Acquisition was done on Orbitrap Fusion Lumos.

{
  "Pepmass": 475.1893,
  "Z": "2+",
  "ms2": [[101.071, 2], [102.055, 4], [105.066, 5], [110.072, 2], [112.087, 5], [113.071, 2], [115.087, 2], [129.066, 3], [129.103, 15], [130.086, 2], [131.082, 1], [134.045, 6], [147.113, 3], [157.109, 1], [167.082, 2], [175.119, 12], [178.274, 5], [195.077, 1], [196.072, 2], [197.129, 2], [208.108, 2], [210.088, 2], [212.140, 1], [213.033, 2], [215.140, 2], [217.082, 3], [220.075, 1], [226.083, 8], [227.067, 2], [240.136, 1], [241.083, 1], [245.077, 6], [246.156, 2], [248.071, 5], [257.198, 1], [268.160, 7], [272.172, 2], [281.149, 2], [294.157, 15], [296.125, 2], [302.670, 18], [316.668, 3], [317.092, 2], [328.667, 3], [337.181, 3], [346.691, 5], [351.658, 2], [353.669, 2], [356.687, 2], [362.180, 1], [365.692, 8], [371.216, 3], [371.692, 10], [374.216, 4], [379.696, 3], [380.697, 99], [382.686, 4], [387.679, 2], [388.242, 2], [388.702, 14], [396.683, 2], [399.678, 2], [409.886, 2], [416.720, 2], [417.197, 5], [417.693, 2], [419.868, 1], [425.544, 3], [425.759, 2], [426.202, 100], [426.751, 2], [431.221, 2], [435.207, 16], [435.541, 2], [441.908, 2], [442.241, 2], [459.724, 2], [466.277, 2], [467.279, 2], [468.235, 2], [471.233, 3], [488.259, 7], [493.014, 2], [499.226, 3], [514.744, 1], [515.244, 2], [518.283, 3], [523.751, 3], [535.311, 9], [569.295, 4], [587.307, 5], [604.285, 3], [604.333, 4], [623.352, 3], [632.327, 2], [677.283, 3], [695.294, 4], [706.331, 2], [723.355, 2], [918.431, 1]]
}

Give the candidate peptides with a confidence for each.
SC[Carbamidomethyl]S[Phospho]FGRR (confident, 99%)

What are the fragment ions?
[(175.119, "y(1) +R"), (388.242, "y(3) +GR"), (535.311, "y(4) +F"), (268.160, "y(4)++"), (351.658, "y(5)++ +S[Phospho]"), (248.071, "b(2) +SC[Carbamidomethyl]"), (157.109, "y(1)-H2O"), (371.216, "y(3)-NH3"), (518.283, "y(4)-NH3"), (604.333, "y(5)-H3PO4"), (302.670, "y(5)-H3PO4++"), (382.686, "y(6)-H3PO4++"), (317.092, "b(3)-H3PO4"), (677.283, "b(6)-H3PO4"), (220.075, "a(2)"), (426.202, "prec-H3PO4++"), (112.087, "R-NH3 immonium")]

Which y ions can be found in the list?
y1, y3, y4 and y5.

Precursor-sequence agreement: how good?
Theory gives m/z 475.1891; the error is then +0.4 ppm.

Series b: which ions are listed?
b2.